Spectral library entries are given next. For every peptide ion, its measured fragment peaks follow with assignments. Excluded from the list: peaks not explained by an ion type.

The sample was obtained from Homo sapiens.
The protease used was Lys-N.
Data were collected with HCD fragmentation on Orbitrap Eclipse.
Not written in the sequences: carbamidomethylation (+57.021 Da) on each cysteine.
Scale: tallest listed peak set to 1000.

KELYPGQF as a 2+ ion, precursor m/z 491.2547
120.081 [969] = F immonium,
127.087 [33] = int PG-CO,
136.076 [240] = Y immonium,
155.082 [108] = int PG,
166.086 [908] = y(1),
167.091 [48] = y(1) isotope,
186.087 [107] = int GQ,
240.133 [133] = b(2)-H2O,
241.120 [32] = b(2)-NH3,
243.135 [51] = int EL,
258.144 [193] = b(2),
261.123 [36] = int YP,
276.134 [186] = y(2)-H2O,
277.117 [379] = y(2)-NH3,
283.139 [530] = int PGQ,
294.146 [70] = y(2),
316.175 [51] = b(5)++,
334.138 [210] = y(3)-NH3,
343.233 [38] = a(3),
344.684 [50] = b(6)++,
351.163 [54] = y(3),
353.218 [104] = b(3)-H2O,
371.228 [226] = b(3),
406.198 [49] = int ELY,
430.209 [32] = y(4)-H2O,
431.189 [384] = y(4)-NH3,
446.204 [55] = int YPGQ,
448.218 [337] = y(4),
506.297 [211] = a(4),
516.282 [122] = b(4)-H2O,
534.291 [1000] = b(4),
594.254 [35] = y(5)-NH3,
611.282 [77] = y(5),
631.345 [49] = b(5),
660.369 [165] = a(6),
688.366 [288] = b(6),
799.394 [68] = b(7)-NH3,
816.424 [201] = b(7)
Estimated confidence: 0.98

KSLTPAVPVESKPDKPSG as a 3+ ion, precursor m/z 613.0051
198.126 [150] = b(2)-H2O,
216.134 [243] = b(2),
260.124 [560] = y(3),
268.166 [291] = int PAV,
326.171 [144] = int PVE,
341.180 [255] = int KPD,
413.204 [193] = int PVES,
522.267 [150] = y(10)++,
570.799 [500] = y(11)++,
598.355 [489] = b(6),
600.292 [912] = y(6),
607.333 [168] = precursor-NH3+++,
697.428 [783] = b(7),
704.374 [408] = y(14)++,
815.426 [504] = y(8),
881.475 [201] = b(17)++,
944.468 [335] = y(9),
1043.541 [402] = y(10),
1140.586 [1000] = y(11)
Estimated confidence: 0.99